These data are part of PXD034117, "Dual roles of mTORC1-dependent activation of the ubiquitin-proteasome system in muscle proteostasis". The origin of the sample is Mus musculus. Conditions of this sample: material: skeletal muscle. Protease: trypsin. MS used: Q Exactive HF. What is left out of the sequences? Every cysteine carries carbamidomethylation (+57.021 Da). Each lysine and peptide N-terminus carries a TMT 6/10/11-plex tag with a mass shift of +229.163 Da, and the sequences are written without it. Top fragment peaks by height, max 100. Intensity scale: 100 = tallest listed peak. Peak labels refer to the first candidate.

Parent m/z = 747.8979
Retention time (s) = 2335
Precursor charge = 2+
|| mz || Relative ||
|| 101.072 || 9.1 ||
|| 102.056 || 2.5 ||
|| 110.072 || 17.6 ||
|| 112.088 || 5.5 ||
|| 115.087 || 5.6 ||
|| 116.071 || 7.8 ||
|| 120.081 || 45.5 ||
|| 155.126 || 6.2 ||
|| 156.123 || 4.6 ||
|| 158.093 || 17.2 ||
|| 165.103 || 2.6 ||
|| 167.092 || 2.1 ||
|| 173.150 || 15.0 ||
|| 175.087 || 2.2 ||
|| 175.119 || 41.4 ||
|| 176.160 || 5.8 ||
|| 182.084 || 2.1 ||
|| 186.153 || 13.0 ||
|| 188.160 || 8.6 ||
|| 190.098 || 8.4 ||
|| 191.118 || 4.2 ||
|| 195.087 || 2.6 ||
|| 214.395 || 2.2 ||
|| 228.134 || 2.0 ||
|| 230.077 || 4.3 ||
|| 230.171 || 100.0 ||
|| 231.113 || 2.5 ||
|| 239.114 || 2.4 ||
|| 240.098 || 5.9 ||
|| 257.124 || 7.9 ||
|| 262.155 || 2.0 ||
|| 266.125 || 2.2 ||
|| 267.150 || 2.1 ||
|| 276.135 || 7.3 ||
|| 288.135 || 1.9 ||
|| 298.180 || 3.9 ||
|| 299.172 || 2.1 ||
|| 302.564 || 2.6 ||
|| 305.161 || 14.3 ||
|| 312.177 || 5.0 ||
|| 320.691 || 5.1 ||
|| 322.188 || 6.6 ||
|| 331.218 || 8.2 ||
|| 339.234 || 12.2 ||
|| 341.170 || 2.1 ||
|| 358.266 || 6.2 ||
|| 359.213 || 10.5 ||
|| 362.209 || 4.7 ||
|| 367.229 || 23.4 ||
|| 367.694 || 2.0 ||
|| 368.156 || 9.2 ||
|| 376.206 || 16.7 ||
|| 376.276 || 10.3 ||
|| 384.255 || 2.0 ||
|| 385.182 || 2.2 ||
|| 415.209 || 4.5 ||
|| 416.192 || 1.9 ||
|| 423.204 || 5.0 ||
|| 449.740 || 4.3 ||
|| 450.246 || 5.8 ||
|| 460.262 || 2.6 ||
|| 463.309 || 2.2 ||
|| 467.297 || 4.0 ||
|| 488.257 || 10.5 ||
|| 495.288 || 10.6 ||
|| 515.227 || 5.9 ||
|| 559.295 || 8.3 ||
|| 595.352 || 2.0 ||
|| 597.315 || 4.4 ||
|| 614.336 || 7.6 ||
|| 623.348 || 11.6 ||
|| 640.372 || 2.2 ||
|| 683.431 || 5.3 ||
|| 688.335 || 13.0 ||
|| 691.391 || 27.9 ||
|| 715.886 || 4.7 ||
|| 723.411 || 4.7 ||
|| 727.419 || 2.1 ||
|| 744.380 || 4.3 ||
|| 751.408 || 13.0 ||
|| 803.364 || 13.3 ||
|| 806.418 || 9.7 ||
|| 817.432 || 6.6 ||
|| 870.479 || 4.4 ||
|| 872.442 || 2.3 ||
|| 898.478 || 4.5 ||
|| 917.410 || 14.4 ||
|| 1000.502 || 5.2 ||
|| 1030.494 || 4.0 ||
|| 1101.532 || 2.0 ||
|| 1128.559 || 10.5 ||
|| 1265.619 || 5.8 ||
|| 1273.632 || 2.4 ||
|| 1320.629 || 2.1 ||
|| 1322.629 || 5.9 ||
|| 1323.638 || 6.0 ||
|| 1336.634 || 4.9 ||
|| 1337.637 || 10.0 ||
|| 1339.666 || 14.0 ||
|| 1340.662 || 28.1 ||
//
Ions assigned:
101.072 imm(Q)
110.072 imm(H)
112.088 imm(R-17)
120.081 imm(F)
158.093 y1-17
175.119 y1
230.171 tag ion
305.161 y2-17
322.188 y2
339.234 a1
367.229 b1
367.694 b4-17(2+)
376.206 b4(2+)
385.182 internal-QQQ
423.204 internal-QFF
449.740 b5(2+)
450.246 y3
467.297 a2
495.288 b2
595.352 a3
597.315 y4
623.348 b3
723.411 a4
744.380 y5
751.408 b4
870.479 a5
872.442 y6
898.478 b5
1000.502 y7
1128.559 y8
Interpretation: HQQQFFQFR
Certainty: 0.99
Modifications: only the fixed ones; Chemical formula: C67[13C]4H100N19[15N]O16; Calculated mass: 1493.7731 Da; Intensity explained: 48%; Bond coverage: 8 of 8; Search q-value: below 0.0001; Organism: Escherichia coli; Residues the ladder does not order: none